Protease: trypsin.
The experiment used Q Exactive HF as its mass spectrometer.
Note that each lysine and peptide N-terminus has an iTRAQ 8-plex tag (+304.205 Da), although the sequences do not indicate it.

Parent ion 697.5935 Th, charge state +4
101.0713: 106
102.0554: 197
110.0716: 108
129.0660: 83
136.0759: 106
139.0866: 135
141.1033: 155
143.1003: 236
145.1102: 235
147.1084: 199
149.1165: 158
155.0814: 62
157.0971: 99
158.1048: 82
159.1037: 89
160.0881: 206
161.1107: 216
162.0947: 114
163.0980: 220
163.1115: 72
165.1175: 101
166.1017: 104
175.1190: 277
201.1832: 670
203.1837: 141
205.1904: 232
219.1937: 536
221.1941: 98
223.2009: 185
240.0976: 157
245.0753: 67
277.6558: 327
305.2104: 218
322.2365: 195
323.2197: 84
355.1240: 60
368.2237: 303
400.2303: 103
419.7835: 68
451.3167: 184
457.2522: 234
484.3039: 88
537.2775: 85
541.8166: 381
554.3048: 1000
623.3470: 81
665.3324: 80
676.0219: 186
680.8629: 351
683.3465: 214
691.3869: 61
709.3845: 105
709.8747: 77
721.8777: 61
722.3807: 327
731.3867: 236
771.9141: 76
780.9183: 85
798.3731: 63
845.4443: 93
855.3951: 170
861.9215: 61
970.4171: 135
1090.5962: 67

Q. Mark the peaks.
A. Imm-Q 101.0713, Imm-E 102.0554, Imm-Y 136.0759, int(PG) 155.0814, y1 175.1190, int(ED) 245.0753, y5 2+ 277.6558, intact tag 305.2104, y3 400.2303, b2 2+ 419.7835, y4 457.2522, b3 2+ 484.3039, y5-NH3 537.2775, b4 2+ 541.8166, y5 554.3048, b5 2+ 623.3470, y6-H2O 665.3324, b6 2+ 680.8629, y6 683.3465, b7-H2O 2+ 722.3807, b7 2+ 731.3867, b8-H2O 2+ 771.9141, b8 2+ 780.9183, y7 798.3731, b9 2+ 845.4443, y8 855.3951, y9 970.4171

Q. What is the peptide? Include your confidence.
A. TKEDYDTVEQDGDEPGPQR
How sure: confident, 99%

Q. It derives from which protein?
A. RNA-binding protein 8A (A0A3Q1FLJ7), residues 50 to 68.

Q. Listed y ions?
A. y1, y3, y4, y5, y6, y7, y8 and y9.